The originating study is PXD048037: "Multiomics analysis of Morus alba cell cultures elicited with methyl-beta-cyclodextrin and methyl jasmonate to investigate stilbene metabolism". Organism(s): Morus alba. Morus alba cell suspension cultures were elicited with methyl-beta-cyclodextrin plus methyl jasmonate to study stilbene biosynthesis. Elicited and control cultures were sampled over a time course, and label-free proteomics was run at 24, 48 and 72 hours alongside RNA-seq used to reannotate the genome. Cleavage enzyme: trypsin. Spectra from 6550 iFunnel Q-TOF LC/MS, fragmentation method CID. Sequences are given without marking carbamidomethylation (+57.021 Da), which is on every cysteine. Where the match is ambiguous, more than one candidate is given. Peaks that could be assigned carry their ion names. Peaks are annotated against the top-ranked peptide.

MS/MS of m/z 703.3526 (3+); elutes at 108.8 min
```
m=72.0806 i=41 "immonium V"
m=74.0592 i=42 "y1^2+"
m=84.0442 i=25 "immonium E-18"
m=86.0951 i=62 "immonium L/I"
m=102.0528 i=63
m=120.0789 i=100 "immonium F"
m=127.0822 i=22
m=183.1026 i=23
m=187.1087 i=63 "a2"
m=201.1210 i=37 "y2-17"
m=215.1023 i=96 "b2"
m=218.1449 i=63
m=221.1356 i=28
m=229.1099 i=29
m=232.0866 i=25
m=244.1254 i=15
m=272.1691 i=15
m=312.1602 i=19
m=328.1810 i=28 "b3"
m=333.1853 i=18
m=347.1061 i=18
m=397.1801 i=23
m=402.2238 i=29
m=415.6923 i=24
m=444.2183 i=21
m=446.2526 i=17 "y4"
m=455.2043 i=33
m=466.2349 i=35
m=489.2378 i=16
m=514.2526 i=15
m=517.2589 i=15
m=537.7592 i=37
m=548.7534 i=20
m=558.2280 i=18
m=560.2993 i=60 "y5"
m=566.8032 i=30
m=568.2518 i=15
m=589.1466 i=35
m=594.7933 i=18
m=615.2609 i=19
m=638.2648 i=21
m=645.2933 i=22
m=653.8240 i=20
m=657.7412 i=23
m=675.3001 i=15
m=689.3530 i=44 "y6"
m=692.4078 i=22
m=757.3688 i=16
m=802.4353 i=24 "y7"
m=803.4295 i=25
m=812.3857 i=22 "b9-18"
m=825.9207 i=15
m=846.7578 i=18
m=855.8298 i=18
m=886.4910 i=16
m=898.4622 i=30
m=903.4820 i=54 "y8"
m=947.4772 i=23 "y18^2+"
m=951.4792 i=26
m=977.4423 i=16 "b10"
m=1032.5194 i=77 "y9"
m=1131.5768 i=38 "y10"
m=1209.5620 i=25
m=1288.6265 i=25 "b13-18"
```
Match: DVLDGSSVGFVETLENDLAK (0.99)
Modified residues: none
Elemental formula: C91H146N22O35
Precursor mass error: +1.8 ppm
Bond coverage: 10 of 19
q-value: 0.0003
Neutral mass: 2107.036 Da
Stretches of unproven order: D1-V2, D4-F10, D17-A19